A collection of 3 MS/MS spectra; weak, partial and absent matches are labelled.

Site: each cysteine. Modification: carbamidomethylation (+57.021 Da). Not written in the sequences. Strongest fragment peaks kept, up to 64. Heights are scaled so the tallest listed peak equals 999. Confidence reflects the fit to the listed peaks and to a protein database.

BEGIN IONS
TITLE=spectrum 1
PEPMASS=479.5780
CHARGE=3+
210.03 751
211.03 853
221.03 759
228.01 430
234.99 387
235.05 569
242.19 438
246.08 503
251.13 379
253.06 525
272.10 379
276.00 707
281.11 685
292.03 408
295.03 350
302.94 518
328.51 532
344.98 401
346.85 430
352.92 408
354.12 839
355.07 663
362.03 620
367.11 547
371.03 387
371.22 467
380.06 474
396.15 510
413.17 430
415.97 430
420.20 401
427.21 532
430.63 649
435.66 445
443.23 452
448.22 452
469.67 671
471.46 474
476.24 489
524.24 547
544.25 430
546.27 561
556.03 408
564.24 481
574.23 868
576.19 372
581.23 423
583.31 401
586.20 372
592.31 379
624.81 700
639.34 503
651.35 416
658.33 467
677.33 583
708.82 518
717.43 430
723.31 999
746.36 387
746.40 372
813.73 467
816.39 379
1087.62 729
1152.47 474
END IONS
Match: YLYTTRSMCLK isolated at M+1 [0.30]
Observed mass: 1435.712 Da (M+1 peak)
What each peak is: 443.23 b7^2, 448.22 y7^2

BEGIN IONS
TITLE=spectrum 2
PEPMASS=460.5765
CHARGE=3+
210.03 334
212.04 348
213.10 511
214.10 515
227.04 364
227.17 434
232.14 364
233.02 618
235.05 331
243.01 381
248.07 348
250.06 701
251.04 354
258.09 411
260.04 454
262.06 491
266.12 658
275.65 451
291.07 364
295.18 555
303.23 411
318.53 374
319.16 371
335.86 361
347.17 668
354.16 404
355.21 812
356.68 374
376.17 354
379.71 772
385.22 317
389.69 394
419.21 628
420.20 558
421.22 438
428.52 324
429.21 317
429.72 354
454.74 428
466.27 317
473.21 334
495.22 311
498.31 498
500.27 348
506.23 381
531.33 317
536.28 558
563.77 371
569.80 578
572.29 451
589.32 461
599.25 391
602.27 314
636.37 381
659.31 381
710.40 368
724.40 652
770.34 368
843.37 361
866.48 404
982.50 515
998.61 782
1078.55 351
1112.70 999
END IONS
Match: FMTQITTYFVK isolated at M+1 [0.20]; ISTPTSTPTTASSK isolated at M+1 [0.10]
The fragments do not clearly separate these candidates.
Observed mass: 1378.708 Da (M+1 peak)
What each peak is (first sequence): 379.71 y6^2, 500.27 y8^2

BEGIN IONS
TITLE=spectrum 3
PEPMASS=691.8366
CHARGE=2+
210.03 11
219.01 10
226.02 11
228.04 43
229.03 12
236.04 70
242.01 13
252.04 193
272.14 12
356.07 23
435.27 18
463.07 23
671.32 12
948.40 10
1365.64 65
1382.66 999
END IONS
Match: RDNASSTTDIFR [0.55]
Observed mass: 1381.659 Da
What each peak is: 272.14 b2, 435.27 y3, 948.40 b9, 1382.66 precursor

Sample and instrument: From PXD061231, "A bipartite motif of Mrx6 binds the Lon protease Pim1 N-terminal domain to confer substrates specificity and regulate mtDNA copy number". The sample was taken from Saccharomyces cerevisiae. Conditions of this sample: material: mitochondria. Proteins were subjected to digestion with trypsin. Measurements were performed with impact II as the instrument. Note that fragments of known charge are reported as if singly charged.